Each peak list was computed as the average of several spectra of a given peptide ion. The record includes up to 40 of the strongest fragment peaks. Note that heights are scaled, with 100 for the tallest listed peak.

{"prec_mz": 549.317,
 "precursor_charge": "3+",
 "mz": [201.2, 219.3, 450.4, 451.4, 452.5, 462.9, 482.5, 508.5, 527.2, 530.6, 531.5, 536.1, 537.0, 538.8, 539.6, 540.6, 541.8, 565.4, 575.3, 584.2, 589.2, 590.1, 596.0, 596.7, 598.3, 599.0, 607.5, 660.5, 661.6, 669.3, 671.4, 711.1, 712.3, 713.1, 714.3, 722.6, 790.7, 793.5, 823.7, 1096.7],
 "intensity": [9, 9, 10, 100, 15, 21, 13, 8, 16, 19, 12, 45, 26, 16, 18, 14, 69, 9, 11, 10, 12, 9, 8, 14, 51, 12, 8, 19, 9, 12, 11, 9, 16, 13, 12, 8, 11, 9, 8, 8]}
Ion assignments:
451.4 → y1 +K(itraq8)
607.5 → y3 +GV
722.6 → y4 +D
793.5 → y5 +A
584.2 → y8++ +FVQ
462.9 → b6++
1096.7 → b8 +DG
598.3 → b9++ or a3
452.5 → y1 iso1
Peptide call: (itraq8)-SSFVQADGVK(itraq8)
Reliability: 99%
Molecular formula: C59[13C]14H120N18[15N]2O22 | Explained intensity: 33% | Order taken from the database: S1-S2, F3-Q5

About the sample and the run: Origin (species): Arabidopsis thaliana. Acquired with CID fragmentation. Fragments were measured at unit resolution, so match them within 0.5 m/z.